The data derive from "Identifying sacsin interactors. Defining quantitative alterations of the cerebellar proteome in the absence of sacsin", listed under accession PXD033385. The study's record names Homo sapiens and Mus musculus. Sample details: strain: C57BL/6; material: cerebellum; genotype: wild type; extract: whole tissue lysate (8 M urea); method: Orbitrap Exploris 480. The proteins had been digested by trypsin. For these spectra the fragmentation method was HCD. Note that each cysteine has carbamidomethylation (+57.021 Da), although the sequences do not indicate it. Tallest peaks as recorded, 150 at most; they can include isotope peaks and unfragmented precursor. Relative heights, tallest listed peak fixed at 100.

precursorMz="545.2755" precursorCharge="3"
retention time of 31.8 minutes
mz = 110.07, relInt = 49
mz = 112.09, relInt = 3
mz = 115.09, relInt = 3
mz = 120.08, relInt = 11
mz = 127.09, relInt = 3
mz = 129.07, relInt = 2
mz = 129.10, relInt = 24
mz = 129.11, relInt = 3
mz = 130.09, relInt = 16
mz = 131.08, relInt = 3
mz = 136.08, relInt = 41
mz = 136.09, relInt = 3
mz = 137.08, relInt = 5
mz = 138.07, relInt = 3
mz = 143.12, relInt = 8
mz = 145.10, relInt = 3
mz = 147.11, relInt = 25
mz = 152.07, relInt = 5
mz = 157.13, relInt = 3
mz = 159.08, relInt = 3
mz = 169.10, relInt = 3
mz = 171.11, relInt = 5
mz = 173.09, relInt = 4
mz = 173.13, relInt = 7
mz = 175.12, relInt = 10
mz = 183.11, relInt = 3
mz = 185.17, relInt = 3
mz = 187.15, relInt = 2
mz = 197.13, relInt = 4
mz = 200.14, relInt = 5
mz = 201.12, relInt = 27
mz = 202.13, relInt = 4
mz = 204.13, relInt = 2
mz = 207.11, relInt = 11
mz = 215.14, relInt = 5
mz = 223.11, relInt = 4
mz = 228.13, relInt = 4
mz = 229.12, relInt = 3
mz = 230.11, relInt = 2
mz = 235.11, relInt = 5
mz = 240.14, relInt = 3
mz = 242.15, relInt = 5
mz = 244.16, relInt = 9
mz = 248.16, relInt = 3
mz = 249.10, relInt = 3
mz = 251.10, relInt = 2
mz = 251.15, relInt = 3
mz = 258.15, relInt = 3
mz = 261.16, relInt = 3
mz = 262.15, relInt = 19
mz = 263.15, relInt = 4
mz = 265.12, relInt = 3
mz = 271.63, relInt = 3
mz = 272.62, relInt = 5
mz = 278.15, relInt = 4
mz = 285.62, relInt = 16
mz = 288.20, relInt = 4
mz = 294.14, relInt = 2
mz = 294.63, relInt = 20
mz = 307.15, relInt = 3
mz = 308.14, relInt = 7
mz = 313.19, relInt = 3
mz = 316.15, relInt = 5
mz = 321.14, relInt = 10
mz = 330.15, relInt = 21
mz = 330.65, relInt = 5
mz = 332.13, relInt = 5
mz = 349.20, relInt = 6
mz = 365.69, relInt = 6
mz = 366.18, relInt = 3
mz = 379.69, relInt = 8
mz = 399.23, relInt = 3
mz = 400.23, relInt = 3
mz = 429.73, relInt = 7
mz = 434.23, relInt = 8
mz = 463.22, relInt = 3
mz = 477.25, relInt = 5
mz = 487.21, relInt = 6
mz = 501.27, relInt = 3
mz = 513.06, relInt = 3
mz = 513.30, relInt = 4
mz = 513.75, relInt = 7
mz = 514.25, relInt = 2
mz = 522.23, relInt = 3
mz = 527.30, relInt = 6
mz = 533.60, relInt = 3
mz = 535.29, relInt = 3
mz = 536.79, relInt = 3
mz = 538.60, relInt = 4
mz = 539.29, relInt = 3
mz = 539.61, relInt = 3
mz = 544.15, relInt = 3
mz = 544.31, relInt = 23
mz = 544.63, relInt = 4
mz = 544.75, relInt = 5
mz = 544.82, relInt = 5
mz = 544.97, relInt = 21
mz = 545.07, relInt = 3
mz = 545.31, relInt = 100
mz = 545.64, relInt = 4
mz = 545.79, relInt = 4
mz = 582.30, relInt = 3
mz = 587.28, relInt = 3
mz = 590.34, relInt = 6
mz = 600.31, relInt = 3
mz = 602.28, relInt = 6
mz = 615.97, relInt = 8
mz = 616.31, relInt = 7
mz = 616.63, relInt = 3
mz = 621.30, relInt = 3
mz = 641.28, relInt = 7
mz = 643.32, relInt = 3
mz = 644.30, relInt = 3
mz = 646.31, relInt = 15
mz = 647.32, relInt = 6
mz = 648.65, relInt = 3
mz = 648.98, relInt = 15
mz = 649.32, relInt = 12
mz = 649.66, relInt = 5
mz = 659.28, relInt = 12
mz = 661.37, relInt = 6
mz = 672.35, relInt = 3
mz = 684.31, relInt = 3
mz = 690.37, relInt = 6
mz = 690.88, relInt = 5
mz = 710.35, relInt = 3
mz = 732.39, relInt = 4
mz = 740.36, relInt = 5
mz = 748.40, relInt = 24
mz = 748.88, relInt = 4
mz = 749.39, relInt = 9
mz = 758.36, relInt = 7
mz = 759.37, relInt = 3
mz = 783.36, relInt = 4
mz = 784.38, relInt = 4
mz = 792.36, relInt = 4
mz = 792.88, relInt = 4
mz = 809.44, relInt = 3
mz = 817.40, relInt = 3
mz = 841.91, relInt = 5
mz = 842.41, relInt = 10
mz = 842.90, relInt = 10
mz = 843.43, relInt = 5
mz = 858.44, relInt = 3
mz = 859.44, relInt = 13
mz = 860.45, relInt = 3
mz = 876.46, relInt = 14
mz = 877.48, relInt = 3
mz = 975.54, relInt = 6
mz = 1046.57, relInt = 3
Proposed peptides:
  HPDHTAVQSALQAMK - 99%
Elemental formula: C69H112N22O22S
Monoisotopic mass: 1632.8042 Da
Matched intensity: 37%
Backbone bonds with an ion: 12 of 14
Taxon: Mus musculus
Precursor neutral mass: 1632.805 Da
Residues whose order the peaks leave open: P2-H4
Fragment annotation: 110.07: imm(H); 129.10: y(1)-H2O; 130.09: y(1)-NH3; 131.08: SA-CO internal; 143.12: AV-CO internal; 145.10: TA-CO internal; 147.11: y(1); 159.08: SA internal; 171.11: AV internal; 173.09: TA internal; 200.14: VQ-CO internal; 228.13: VQ internal; 242.15: LQ internal; 278.15: y(2); 285.62: b(5)-H2O(2+); 294.63: b(5)(2+); 313.19: ALQ internal; 321.14: b(6)-H2O(2+); 330.15: b(6)(2+); 332.13: b(3)-H2O; 349.20: y(3); 379.69: b(7)(2+); 429.73: y(8)-H2O(2+); 477.25: y(4); 487.21: b(4); 513.75: b(10)-H2O(2+); 514.25: b(10)-H2O(2+)+i; 522.23: PDHTA internal; 590.34: y(5); 621.30: PDHTAV internal; 641.28: b(6)-H2O; 643.32: b(12)(2+); 659.28: b(6); 661.37: y(6); 740.36: y(14)-NH3(2+); 748.40: y(7); 748.88: y(14)(2+); 758.36: b(7); 759.37: b(7)+i; 858.44: y(8)-H2O; 859.44: y(8)-NH3; 876.46: y(8); 975.54: y(9); 1046.57: y(10)